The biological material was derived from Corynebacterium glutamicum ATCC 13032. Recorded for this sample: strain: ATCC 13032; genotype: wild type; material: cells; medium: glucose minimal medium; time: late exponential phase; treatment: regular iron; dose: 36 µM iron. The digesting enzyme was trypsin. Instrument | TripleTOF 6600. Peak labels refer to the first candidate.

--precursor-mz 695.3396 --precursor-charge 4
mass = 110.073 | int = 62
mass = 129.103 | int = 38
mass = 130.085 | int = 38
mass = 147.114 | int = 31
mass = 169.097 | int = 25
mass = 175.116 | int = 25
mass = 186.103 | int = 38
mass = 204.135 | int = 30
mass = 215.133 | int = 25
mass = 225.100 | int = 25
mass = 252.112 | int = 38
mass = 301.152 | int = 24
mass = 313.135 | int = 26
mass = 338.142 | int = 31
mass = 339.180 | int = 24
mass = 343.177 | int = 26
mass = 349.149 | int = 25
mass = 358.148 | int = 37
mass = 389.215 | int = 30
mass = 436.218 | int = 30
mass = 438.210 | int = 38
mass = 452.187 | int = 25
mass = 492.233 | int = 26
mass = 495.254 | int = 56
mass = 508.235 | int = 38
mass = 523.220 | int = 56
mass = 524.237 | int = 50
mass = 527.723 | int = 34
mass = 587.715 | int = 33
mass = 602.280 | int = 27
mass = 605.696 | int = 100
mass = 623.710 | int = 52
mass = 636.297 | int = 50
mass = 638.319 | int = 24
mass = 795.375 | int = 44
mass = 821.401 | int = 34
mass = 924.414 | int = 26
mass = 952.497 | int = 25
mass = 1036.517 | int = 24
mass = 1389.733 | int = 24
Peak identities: 147.114 [y1 +K] | 204.135 [y2 +G] | 495.254 [y5 +GFS] | 795.375 [y8 +DNA] | 924.414 [y9 +E] | 338.142 [b3 +AEH] | 452.187 [b4 +N] | 523.220 [b5 +A] | 1036.517 [b10] | 492.233 [b14 3+] | 129.103 [y1-H2O] | 130.085 [y1-NH3] | 349.149 [GFSG internal] | 110.073 [imm. H]
Candidate peptides:
1. AEHNAIITDAVHSDPAVLEDNAGFSGK | high
PTMs: none
Calculated mass: 2777.3257 Da
Mass error: +1.3 ppm
Matched intensity: 36%
Bonds covered: 10 of 26
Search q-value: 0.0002
Taxon: Corynebacterium glutamicum